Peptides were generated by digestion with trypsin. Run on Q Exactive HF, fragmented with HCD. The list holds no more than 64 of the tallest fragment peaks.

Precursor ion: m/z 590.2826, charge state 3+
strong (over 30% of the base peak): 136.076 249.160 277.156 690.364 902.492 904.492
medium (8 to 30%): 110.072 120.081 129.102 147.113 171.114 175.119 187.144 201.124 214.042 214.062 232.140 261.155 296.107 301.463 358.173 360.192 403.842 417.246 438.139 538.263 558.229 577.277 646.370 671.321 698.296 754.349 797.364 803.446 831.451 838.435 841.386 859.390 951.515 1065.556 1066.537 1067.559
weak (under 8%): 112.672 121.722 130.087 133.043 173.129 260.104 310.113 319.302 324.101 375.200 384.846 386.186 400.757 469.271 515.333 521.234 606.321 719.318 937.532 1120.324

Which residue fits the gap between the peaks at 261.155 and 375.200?
The distance between the peaks is 114.045, which fits the residue mass of asparagine (N), 114.043.

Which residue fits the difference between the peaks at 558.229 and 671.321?
That is a gap of 113.092, so it matches leucine or isoleucine (L/I) (residue mass 113.084).

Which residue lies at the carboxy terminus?
The residue is lysine (K).

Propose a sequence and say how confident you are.
FTHGDITSLVC[Carbamidomethyl]YNNK (99%)

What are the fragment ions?
110.072: Imm-H
120.081: Imm-F
129.102: y1-H2O
130.087: y1-NH3
133.043: Imm-C(cam)
136.076: Imm-Y
147.113: y1
261.155: y2
310.113: HGD internal
358.173: y3-NH3
375.200: y3
386.186: b3
521.234: y4-NH3
538.263: y4
558.229: b5
671.321: b6
698.296: y5
754.349: b7-H2O
797.364: y6
841.386: b8-H2O
859.390: b8
Probable co-eluting peptide: IYAGQMAVLGR [z=2] - y1 175.119, y2 232.140, b2 277.156, y5 515.333, y6 646.370, y8 831.451, y9 902.492, y10 1065.556